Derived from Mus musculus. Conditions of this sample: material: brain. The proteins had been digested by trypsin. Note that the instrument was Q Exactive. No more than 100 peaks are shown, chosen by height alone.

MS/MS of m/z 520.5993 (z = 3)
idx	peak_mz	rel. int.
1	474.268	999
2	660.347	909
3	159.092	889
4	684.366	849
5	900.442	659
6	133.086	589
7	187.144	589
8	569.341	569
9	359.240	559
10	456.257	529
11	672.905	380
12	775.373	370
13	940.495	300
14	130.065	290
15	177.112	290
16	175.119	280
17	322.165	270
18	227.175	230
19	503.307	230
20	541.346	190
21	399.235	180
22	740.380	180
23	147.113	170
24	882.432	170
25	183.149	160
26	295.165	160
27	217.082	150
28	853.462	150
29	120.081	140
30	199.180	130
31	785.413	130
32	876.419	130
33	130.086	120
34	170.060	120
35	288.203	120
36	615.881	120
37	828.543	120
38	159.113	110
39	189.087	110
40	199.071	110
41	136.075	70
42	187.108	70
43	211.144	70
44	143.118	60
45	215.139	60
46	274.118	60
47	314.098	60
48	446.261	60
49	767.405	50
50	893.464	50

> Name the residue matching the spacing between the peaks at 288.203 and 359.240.
The two peaks differ by 71.037; this matches alanine (A), residue mass 71.037.

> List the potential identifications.
RLEGLDTDWDALR, near certain

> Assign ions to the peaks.
y1 175.119
y2 288.203
y3 359.240
y4 474.268
y5 660.347
y6 775.373
y7 876.419
b3 399.235
b4 456.257
b5 569.341
b6 684.366
b7 785.413
b8 900.442
y5-NH3^2+ 322.165
b7-H2O 767.405
b8-H2O 882.432
a5 541.346
internal DT-CO 189.087
internal DT-H2O 199.071
internal DT 217.082
imm W 159.092